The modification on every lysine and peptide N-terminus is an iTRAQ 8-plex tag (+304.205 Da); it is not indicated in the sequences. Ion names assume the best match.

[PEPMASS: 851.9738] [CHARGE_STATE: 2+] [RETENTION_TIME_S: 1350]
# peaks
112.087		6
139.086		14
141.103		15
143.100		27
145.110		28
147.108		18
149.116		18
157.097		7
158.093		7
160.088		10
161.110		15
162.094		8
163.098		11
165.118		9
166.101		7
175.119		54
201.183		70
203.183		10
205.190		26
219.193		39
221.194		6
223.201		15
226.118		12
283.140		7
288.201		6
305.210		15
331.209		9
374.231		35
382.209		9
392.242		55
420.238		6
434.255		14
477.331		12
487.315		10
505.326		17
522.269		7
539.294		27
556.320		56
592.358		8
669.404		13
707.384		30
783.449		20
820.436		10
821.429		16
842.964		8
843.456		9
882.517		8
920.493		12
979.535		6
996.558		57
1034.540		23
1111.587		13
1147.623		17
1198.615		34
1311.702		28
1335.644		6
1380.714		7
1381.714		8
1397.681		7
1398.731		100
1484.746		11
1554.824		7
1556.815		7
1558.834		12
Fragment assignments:
m/z 175.119: y1 +R
m/z 331.209: y3 +GV
m/z 556.320: y5 +PQ
m/z 669.404: y6 +L
m/z 783.449: y7 +N
m/z 882.517: y8 +V
m/z 996.558: y9 +N
m/z 1111.587: y10 +D
m/z 1198.615: y11 +S
m/z 1311.702: y12 +L
m/z 392.242: b1 +S
m/z 505.326: b2 +L
m/z 592.358: b3 +S
m/z 707.384: b4 +D
m/z 821.429: b5 +N
m/z 920.493: b6 +V
m/z 1034.540: b7 +N
m/z 1147.623: b8 +L
m/z 158.093: y1-NH3
m/z 539.294: y5-NH3
m/z 979.535: y9-NH3
m/z 487.315: b2-H2O
m/z 477.331: a2
m/z 842.964: precursor-H2O^2
m/z 843.456: precursor-NH3^2
m/z 157.097: int(GV)
m/z 226.118: int(PQ)
m/z 283.140: int(PQG)
m/z 382.209: int(PQGV)
m/z 112.087: imm R-NH3
m/z 305.210: tag ion
Candidate: SLSDNVNLPQGVR
Est. probability: 99%
Intensity explained: 51%; Bonds covered: 10 of 12; Observed mass: 1701.933 Da; Stretches of unproven order: P9-Q10, G11-V12

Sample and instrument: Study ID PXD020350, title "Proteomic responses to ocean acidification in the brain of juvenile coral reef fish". The sample is from Acanthochromis polyacanthus. Sample conditions: material: whole brain; time: juvenile, 5 weeks old; extract: protein, tryptic peptides, SCX fractionated; mixed channels: control and elevated CO2 (short-term, long-term, inter-generational) for sensitive and tolerant parental phenotypes. enzyme=trypsin. Spectrometer: Q Exactive HF.